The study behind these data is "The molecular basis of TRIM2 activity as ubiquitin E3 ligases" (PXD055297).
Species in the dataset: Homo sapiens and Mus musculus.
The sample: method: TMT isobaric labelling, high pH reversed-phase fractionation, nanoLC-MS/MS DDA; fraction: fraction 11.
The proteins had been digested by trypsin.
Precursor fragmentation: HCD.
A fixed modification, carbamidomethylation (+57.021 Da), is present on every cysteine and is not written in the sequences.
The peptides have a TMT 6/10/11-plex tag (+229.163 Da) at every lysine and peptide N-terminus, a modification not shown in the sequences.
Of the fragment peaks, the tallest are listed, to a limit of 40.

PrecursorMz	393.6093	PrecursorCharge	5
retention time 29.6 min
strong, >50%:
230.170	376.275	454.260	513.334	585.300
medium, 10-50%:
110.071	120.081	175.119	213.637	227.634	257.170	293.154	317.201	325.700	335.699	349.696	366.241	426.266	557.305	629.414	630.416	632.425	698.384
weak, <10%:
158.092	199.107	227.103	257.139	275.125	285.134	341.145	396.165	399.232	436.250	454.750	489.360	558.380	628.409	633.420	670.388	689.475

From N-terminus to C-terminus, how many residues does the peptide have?
Peptide length = 12 residues.

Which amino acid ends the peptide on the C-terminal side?
Lysine, symbol K.

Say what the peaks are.
110.071 (immonium H), 120.081 (immonium F), 199.107 (internal-PE-CO), 227.103 (internal-PE), 227.634 (b2²⁺), 230.170 (cleaved tag), 257.139 (internal-FH-CO), 257.170 (y2²⁺), 275.125 (internal-HH), 285.134 (internal-FH), 293.154 (b3²⁺), 317.201 (b1), 325.700 (y3²⁺), 341.145 (internal-PEN), 349.696 (b4²⁺), 376.275 (y1), 399.232 (y4²⁺), 426.266 (a2), 436.250 (b2-H2O), 454.260 (b2), 454.750 (y5-H2O²⁺), 513.334 (y2), 557.305 (a3), 585.300 (b3), 670.388 (a4), 698.384 (b4)

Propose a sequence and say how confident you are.
- SHMIPENEFHHK: confident

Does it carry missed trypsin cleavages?
Count: 0.

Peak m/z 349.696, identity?
That peak, m/z 349.696, is b4²⁺: the first 4 residues (SHMI), charge 2+.

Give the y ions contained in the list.
y1, y2, y3 and y4.

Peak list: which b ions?
b1, b2, b3 and b4.